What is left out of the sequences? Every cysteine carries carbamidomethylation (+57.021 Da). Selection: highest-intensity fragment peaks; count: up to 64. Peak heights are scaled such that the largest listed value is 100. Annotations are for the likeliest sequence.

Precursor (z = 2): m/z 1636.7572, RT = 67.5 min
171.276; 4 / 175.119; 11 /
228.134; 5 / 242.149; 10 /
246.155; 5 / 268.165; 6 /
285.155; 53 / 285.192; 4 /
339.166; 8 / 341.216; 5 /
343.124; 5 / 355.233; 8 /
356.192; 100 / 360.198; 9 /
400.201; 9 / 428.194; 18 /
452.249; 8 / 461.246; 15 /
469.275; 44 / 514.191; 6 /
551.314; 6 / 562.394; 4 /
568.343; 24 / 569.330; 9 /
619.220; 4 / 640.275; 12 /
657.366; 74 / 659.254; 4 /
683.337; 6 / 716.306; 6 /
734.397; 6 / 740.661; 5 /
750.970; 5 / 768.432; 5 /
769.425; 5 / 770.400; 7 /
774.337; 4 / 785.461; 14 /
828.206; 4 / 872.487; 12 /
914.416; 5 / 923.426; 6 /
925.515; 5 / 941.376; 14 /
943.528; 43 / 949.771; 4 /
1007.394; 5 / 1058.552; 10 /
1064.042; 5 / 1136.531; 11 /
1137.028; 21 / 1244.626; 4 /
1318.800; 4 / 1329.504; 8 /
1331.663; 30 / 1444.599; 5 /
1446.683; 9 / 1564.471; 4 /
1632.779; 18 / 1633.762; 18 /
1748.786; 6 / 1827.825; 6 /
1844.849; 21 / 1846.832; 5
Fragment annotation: y1 at 175.119, b2 at 228.134, int. LGA at 242.149, y2 at 246.155, int. PGL at 268.165, b3 at 285.155, int. GALV at 341.216, int. LGAL at 355.233, b4 at 356.192, y3 at 360.198, int. PGLC at 428.194, y4 at 461.246, b5 at 469.275, int. PDWD at 514.191, b6 at 568.343, int. PGLCPD at 640.275, y6 at 657.366, y7-NH3 at 768.432, b8 at 770.400, y7 at 785.461, y8 at 872.487, y16-NH3++ at 914.416, y9-H2O at 925.515, y9 at 943.528, y10 at 1058.552, y20++ at 1136.531, y20++ 13C at 1137.028, y11 at 1244.626, y12 at 1331.663, y13 at 1446.683, y14 at 1632.779, y16-NH3 at 1827.825, y16 at 1844.849
Best candidate: (+43.01)-ALGALVDSCAPGLCPDWDSWDASKPVTNAR [high]
Chemical formula: C140H214N40O47S2
Monoisotopic mass: 3271.5026 Da
Explained intensity: 77%
Backbone bonds with an ion: 21 of 29
Protein match: Filamin-A (FLNA, P21333)
Measured neutral mass: 3271.500 Da

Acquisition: Taxon: Homo sapiens. Recorded for this sample: clinical group: histologically normal; time: fetal; material: testis; extract: basic reversed-phase peptide fractionation; method: basic reversed-phase fractionation, LTQ Orbitrap Elite; fraction: 25. Protein digestion was performed with trypsin. Fragmentation method: HCD.